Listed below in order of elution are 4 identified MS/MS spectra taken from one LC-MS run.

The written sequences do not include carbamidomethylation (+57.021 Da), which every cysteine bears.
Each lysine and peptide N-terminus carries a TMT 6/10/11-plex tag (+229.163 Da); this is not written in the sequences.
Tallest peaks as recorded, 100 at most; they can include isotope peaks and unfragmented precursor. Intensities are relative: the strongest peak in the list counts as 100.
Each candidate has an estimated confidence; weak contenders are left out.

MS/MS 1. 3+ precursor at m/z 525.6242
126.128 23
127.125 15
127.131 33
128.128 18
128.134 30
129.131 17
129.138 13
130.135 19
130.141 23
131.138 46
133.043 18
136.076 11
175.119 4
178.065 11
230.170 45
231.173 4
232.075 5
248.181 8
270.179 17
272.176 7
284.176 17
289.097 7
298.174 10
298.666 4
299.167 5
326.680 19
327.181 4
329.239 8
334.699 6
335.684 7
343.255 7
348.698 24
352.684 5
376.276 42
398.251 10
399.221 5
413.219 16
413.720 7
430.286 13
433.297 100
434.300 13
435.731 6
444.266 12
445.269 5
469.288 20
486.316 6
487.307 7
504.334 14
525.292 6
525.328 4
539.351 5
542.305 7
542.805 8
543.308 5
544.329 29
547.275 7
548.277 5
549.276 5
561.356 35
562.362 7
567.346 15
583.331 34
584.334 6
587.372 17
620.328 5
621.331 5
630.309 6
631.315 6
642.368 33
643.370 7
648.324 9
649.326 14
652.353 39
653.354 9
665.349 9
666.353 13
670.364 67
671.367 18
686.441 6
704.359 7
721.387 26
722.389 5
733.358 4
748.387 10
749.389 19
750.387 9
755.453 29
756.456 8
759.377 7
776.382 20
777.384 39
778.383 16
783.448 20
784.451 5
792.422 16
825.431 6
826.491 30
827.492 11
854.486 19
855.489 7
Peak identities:
376.276	y1 +K
504.334	y2 +Q
343.255	b1 +L
430.286	b2 +S
567.346	b3 +H
284.176	b3(2+)
348.698	b4(2+) +E
825.431	b5 +E
413.219	b5(2+)
487.307	y2-NH3
587.372	y3-CH4SO
686.441	y4-CH4SO
539.351	a3
230.170	tag ion
126.128	reporter
127.125	reporter
127.131	reporter
128.128	reporter
128.134	reporter
129.131	reporter
129.138	reporter
130.135	reporter
130.141	reporter
131.138	reporter
231.173	tag ion M+1
413.720	b5(2+) M+1
Match: LSHEEVM[+15.9949]QK (90%)
Species: Homo sapiens

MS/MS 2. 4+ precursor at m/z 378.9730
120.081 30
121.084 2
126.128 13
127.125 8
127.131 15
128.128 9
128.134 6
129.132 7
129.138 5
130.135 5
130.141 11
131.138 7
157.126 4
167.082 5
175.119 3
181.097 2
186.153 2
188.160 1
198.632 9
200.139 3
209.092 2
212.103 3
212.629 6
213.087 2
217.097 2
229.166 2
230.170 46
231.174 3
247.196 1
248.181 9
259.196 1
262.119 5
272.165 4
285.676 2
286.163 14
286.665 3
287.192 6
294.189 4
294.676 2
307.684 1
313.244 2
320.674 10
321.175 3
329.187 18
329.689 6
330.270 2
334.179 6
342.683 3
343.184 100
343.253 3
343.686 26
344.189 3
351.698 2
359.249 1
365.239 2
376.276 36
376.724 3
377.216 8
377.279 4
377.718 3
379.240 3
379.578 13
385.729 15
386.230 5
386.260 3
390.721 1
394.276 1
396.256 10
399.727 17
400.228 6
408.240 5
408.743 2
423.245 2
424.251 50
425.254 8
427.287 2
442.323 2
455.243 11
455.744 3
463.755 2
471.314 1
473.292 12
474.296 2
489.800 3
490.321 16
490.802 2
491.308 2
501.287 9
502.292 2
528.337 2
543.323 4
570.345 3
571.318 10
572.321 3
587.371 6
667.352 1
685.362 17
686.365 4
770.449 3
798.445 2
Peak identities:
376.276	y1 +K
490.321	y2 +N
587.371	y3 +P
294.189	y3(2+)
287.192	b1 +G
424.251	b2 +H
212.629	b2(2+)
571.318	b3 +F
286.163	b3(2+)
685.362	b4 +N
343.184	b4(2+)
798.445	b5 +I
399.727	b5(2+)
463.755	b6(2+) +Q
359.249	y1-NH3
473.292	y2-NH3
570.345	y3-NH3
285.676	y3-NH3(2+)
667.352	b4-H2O
334.179	b4-H2O(2+)
390.721	b5-H2O(2+)
455.243	b6-NH3(2+)
259.196	a1
396.256	a2
543.323	a3
770.449	a5
212.103	int. PN
262.119	int. FN
120.081	imm. F
230.170	tag ion
126.128	reporter
127.125	reporter
127.131	reporter
128.128	reporter
128.134	reporter
129.132	reporter
129.138	reporter
130.135	reporter
130.141	reporter
131.138	reporter
121.084	imm. F M+1
231.174	tag ion M+1
286.665	b3(2+) M+1
343.686	b4(2+) M+1
344.189	b4(2+) M+2
377.279	y1 M+1
400.228	b5(2+) M+1
425.254	b2 M+1
455.744	b6-NH3(2+) M+1
474.296	y2-NH3 M+1
572.321	b3 M+1
686.365	b4 M+1
Match: GHFNIQPNK (99%)
Species: Homo sapiens

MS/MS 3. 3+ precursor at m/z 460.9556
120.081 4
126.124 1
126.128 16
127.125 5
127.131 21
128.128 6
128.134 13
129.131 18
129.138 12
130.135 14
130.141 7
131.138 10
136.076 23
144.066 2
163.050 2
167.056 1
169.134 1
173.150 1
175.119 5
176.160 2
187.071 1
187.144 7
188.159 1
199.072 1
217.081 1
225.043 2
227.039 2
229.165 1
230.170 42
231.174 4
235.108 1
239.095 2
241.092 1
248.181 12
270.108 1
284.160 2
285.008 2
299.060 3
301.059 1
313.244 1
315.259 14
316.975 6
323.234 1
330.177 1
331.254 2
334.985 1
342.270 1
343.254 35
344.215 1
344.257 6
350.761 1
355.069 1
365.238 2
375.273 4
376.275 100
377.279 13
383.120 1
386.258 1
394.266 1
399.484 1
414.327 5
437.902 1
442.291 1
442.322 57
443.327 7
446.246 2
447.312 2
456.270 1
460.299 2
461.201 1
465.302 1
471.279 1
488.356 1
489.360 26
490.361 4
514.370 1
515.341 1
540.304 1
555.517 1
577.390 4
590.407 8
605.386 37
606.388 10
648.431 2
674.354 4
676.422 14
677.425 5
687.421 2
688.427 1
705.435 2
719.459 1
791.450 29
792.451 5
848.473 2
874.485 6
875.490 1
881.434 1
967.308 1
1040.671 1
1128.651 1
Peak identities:
376.275	y1 +K
489.360	y2 +I
590.407	y3 +T
705.435	y4 +D
343.254	b1 +L
442.322	b2 +V
605.386	b3 +Y
676.422	b4 +A
791.450	b5 +D
687.421	y4-H2O
344.215	y4-H2O(2+)
874.485	b6-H2O
315.259	a1
414.327	a2
577.390	a3
648.431	a4
187.071	int. AD
199.072	int. DT-H2O
217.081	int. DT
235.108	int. YA
136.076	imm. Y
230.170	tag ion
126.124	reporter
126.128	reporter
127.125	reporter
127.131	reporter
128.128	reporter
128.134	reporter
129.131	reporter
129.138	reporter
130.135	reporter
130.141	reporter
131.138	reporter
231.174	tag ion M+1
344.257	b1 M+1
377.279	y1 M+1
443.327	b2 M+1
490.361	y2 M+1
606.388	b3 M+1
677.425	b4 M+1
688.427	y4-H2O M+1
792.451	b5 M+1
875.490	b6-H2O M+1
Match: LVYADTIK (99%)
Species: Homo sapiens

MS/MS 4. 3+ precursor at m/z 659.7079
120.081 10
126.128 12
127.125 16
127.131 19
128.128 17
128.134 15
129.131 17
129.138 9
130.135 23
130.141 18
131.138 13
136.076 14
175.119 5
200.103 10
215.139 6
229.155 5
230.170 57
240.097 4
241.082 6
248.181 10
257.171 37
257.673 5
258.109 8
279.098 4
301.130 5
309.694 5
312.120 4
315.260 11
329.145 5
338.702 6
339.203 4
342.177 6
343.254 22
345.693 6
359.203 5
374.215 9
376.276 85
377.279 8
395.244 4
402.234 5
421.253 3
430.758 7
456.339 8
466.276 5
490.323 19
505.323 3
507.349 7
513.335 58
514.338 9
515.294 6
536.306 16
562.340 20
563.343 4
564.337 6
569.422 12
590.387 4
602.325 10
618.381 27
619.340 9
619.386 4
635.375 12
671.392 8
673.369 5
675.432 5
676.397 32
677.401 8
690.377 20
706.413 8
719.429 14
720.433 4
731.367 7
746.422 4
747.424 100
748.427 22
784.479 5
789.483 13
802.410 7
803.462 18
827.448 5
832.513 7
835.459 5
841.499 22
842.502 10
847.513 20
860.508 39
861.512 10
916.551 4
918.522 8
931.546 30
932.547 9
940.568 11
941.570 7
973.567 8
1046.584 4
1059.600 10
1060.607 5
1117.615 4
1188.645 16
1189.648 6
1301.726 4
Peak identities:
376.276	y1 +K
513.335	y2 +H
257.171	y2(2+)
676.397	y3 +Y
338.702	y3(2+)
789.483	y4 +L
395.244	y4(2+)
918.522	y5 +E
1046.584	y6 +Q
1117.615	y7 +A
343.254	b1 +I
490.323	b2 +F
618.381	b3 +Q
747.424	b4 +E
860.508	b5 +I
931.546	b6 +A
1059.600	b7 +Q
1188.645	b8 +E
1301.726	b9 +L
315.260	a1
590.387	a3
719.429	a4
832.513	a5
200.103	int. AQ
240.097	int. QE-H2O
258.109	int. QE
301.130	int. YH
329.145	int. AQE
120.081	imm. F
136.076	imm. Y
230.170	tag ion
126.128	reporter
127.125	reporter
127.131	reporter
128.128	reporter
128.134	reporter
129.131	reporter
129.138	reporter
130.135	reporter
130.141	reporter
131.138	reporter
257.673	y2(2+) M+1
339.203	y3(2+) M+1
377.279	y1 M+1
514.338	y2 M+1
619.386	b3 M+1
677.401	y3 M+1
720.433	a4 M+1
748.427	b4 M+1
861.512	b5 M+1
932.547	b6 M+1
1060.607	b7 M+1
1189.648	b8 M+1
Match: IFQEIAQELYHK (90%)
Species: Homo sapiens

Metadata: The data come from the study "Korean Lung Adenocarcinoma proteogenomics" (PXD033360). The sample was taken from Homo sapiens. Conditions of this sample: material: lung tissue; clinical group: never-smoker lung adenocarcinoma without EGFR or ALK alteration; extract: tryptic peptides, high-pH reversed-phase fraction, global proteome; fraction: 10. The enzyme used for digestion was trypsin. Precursors were fragmented using HCD; instrument: Q Exactive.